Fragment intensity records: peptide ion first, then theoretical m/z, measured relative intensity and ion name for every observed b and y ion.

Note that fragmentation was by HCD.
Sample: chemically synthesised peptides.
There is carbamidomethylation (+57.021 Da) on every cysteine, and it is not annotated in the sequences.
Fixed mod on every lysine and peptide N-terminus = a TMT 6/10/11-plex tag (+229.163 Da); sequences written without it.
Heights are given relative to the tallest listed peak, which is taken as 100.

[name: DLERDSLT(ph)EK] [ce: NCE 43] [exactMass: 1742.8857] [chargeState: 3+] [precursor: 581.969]
345.197 (93) "b1"; 372.216 (30) "b4 2+"; 376.276 (100) "y1"; 400.212 (10) "y4 2+"; 429.730 (78) "b5 2+"; 443.728 (3) "y5 2+"; 458.281 (59) "b2"; 473.246 (29) "b6 2+";
505.318 (76) "y2"; 529.788 (6) "b7 2+"; 587.324 (70) "b3"; 743.425 (3) "b4"; 799.416 (3) "y4"; 858.452 (9) "b5"; 945.484 (6) "b6"

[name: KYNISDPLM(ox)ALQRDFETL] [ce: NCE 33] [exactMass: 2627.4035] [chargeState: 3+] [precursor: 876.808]
132.102 (2) "y1"; 233.150 (6) "y2"; 294.218 (2) "b1 2+"; 375.749 (1) "b2 2+"; 432.771 (9) "b3 2+"; 489.313 (7) "b4 2+"; 532.829 (7) "b5 2+"; 590.342 (100) "b6 2+";
638.869 (6) "b7 2+"; 695.411 (9) "b8 2+"; 725.374 (2) "y12 2+"; 768.928 (4) "b9 2+"; 780.389 (2) "y6"; 804.447 (3) "b10 2+"; 860.989 (1) "b11 2+"; 864.534 (1) "b3";
908.447 (2) "y7"; 977.618 (1) "b4"; 1021.531 (3) "y8"; 1064.651 (1) "b5"; 1092.568 (5) "y9"; 1179.677 (6) "b6"; 1198.638 (1) "b16 2+"; 1239.604 (2) "y10";
1449.741 (4) "y12"

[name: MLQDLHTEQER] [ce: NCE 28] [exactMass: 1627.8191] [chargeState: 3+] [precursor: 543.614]
175.119 (16) "y1"; 304.162 (2) "y2"; 361.211 (6) "b1"; 400.188 (45) "y6 2+"; 432.220 (8) "y3"; 456.730 (61) "y7 2+"; 474.295 (10) "b2"; 484.265 (18) "b6 2+";
514.244 (3) "y8 2+"; 534.789 (8) "b7 2+"; 561.263 (19) "y4"; 599.310 (4) "b8 2+"; 602.353 (6) "b3"; 634.815 (2) "y10 2+"; 662.310 (73) "y5"; 717.380 (100) "b4";
727.861 (6) "b10 2+"; 799.369 (20) "y6"; 830.464 (33) "b5"; 1027.480 (1) "y8"

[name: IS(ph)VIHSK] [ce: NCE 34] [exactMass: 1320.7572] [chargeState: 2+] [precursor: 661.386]
343.254 (83) "b1"; 376.276 (85) "y1"; 463.308 (100) "y2"; 510.253 (14) "b2"; 600.367 (92) "y3"; 609.321 (7) "b3"; 713.451 (50) "y4"; 722.405 (17) "b4";
812.519 (37) "y5"; 979.518 (10) "y6"